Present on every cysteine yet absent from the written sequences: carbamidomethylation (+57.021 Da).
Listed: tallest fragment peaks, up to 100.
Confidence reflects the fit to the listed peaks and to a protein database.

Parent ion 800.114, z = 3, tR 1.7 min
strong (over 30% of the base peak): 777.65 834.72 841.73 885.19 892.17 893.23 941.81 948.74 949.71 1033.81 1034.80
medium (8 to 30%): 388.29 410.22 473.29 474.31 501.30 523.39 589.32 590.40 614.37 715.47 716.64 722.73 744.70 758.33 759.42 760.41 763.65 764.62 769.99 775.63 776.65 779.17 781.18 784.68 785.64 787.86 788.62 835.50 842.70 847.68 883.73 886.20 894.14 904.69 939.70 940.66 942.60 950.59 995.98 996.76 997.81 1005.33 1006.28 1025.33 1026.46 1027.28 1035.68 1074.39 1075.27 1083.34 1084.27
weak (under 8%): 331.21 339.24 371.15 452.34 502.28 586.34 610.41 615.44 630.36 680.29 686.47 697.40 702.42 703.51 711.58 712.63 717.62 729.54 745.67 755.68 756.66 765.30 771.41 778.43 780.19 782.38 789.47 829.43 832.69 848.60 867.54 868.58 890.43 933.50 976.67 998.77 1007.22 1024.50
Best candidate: no peptide assigned
Observed mass: 2397.320 Da

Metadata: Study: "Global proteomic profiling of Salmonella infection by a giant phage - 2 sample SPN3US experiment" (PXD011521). Digestion: trypsin. The spectra were recorded on LTQ Orbitrap Velos. Fragments were measured at unit resolution, so match them within 0.5 m/z.